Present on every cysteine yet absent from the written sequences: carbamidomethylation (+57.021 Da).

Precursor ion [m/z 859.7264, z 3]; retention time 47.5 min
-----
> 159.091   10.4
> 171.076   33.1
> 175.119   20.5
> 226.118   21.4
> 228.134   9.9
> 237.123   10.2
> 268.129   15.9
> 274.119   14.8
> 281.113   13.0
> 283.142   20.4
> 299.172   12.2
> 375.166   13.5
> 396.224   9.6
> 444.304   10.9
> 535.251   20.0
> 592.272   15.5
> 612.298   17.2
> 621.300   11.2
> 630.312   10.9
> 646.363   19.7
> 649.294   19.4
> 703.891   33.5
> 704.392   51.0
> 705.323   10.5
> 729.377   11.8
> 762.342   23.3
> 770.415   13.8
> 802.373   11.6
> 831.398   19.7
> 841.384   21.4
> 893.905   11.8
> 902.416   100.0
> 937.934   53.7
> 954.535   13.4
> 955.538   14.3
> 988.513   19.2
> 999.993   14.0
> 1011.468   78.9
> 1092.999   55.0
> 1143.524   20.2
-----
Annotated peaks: 159.091 W immonium, 175.119 y1, 228.134 NL internal, 274.119 b3-H2O, 375.166 b4-H2O, 444.304 y3, 646.363 y5, 802.373 y13²⁺, 893.905 y15-NH3²⁺, 902.416 y15²⁺, 937.934 y16²⁺, 988.513 y8, 1011.468 y17²⁺, 1092.999 y18²⁺, 1143.524 y19²⁺
Assignment: GSFTYFAP[Oxidation]SNEAWDNLDSDIRR
How sure: outside chance, 35%
Close rivals: none
Observed mass: 2576.157 Da

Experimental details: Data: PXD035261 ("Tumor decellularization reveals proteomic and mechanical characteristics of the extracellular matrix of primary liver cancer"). The sample comes from Homo sapiens. Proteolysis was carried out with trypsin. The spectra come from Orbitrap Fusion Lumos, and fragmentation was by HCD.